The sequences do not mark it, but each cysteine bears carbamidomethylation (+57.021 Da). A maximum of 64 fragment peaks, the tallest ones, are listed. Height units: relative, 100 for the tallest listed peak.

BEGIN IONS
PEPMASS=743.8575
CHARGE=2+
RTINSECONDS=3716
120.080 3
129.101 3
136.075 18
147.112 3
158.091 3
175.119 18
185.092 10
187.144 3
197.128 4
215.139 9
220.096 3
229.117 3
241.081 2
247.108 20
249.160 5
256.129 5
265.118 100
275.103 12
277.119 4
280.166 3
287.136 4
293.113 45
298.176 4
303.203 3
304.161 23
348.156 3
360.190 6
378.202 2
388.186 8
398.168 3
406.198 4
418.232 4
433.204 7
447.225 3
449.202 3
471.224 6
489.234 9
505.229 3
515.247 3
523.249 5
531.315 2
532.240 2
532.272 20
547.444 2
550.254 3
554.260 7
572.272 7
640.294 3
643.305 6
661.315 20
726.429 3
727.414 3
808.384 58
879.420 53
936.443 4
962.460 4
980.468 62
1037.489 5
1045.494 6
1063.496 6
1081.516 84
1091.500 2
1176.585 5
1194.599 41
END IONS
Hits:
1. EYLTTAFEVEER - near certain, 99%
Molecular formula: C66H99N15O24
Calculated monoisotopic mass: 1485.6987 Da
Mass error: +1.1 ppm
Cleavages seen: 10 of 11
Protein: Src kinase-associated phosphoprotein 1 (SKAP1, Q86WV1)
Residues: 348-359
Order not fixed by the main ion series: E1-Y2
Interpreted peaks: 120.080 imm(F), 136.075 imm(Y), 158.091 y1-NH3, 175.119 y1, 187.144 internal LT-CO, 197.128 internal LT-H2O, 215.139 internal LT, 229.117 internal EV, 265.118 a2, 275.103 b2-H2O, 277.119 internal FE, 287.136 y2-NH3, 293.113 b2, 304.161 y2, 348.156 internal AFE, 378.202 a3, 388.186 b3-H2O, 406.198 b3, 433.204 y3, 447.225 internal AFEV, 449.202 internal TAFE, 489.234 b4-H2O, 505.229 internal FEVE, 515.247 y4-NH3, 532.272 y4, 643.305 y5-H2O, 661.315 y5, 808.384 y6, 879.420 y7, 962.460 y8-H2O, 980.468 y8, 1063.496 y9-H2O, 1081.516 y9, 1176.585 y10-H2O, 1194.599 y10

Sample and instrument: Taxonomy: Homo sapiens. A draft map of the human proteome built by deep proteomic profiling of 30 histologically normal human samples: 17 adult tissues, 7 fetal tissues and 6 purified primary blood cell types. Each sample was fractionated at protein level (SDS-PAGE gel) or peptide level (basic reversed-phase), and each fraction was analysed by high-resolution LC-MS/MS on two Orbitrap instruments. Sample conditions: clinical group: histologically normal; time: adult; material: CD8+ T cells; extract: basic reversed-phase peptide fractionation; method: basic reversed-phase fractionation, LTQ Orbitrap Elite; fraction: 03. Proteins were proteolysed with trypsin. Peptides were fragmented with HCD.